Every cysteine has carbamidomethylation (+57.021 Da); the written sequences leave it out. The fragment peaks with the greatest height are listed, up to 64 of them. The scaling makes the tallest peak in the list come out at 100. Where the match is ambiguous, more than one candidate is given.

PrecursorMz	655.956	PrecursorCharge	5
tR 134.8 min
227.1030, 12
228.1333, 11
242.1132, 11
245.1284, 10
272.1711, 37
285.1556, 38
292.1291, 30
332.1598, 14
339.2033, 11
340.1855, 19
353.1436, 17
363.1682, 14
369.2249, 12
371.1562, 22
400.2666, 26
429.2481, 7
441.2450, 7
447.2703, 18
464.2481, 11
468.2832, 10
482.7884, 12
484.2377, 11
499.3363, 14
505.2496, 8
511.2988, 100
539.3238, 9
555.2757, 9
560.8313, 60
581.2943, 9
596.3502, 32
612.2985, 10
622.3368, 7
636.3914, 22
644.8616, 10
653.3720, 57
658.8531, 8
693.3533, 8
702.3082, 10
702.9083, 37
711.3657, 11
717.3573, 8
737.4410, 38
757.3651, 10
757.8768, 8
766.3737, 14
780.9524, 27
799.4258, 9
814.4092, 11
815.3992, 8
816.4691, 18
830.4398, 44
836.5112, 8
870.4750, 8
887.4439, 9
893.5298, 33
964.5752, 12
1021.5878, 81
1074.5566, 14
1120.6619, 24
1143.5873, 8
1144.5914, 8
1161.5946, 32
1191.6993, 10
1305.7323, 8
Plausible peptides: {"YQAKPELPFSPGSELAGVVNAVGAGVTHVKPR": "almost certain, 99%"}
Modifications: none | Chemical formula: C148H235N41O43 | Share of listed intensity explained: 87% | Source protein: NADPH:quinone oxidoreductase (Rmet_2119, Q1LLH8) | Protein's organism: Cupriavidus metallidurans | Observed mass: 3274.744 Da
Fragment matches: PE internal = 227.1030, AGV internal = 228.1333, SPG internal = 242.1132, PF internal = 245.1284, y2 = 272.1711, VNA internal = 285.1556, b2 = 292.1291, PFS internal = 332.1598, PEL internal = 340.1855, b3 = 363.1682, y6^2 = 369.2249, PGSE internal = 371.1562, y3 = 400.2666, y8^2 = 447.2703, b8^2 = 464.2481, KPEL internal = 468.2832, y9^2 = 482.7884, PGSEL internal = 484.2377, y4 = 499.3363, y10^2 = 511.2988, PGSELA internal = 555.2757, y11^2 = 560.8313, b10^2 = 581.2943, y12^2 = 596.3502, y5 = 636.3914, y13-17^2 = 644.8616, y13^2 = 653.3720, y14^2 = 702.9083, b6 = 717.3573, y6 = 737.4410, b14-18^2 = 757.3651, b14^2 = 766.3737, y16^2 = 780.9524, b15-17^2 = 814.4092, y17^2 = 816.4691, b7 = 830.4398, y7 = 836.5112, y8 = 893.5298, y9 = 964.5752, y10 = 1021.5878, b9 = 1074.5566, y11 = 1120.6619, b10-18 = 1143.5873, b10-18+i = 1144.5914, b10 = 1161.5946, y12 = 1191.6993, y13 = 1305.7323

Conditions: Derived from Cupriavidus metallidurans CH34. Cupriavidus metallidurans CH34 and its plasmid-free derivative AE104 were challenged with a toxic metal mix or starved of metals with EDTA and compared with untreated controls. Label-free bottom-up proteomics measured the proteome changes after 3 hours (1.5 cell duplications), in soluble and membrane fractions. The digestion used trypsin. Precursors were fragmented using HCD; instrument: Orbitrap Exploris 480.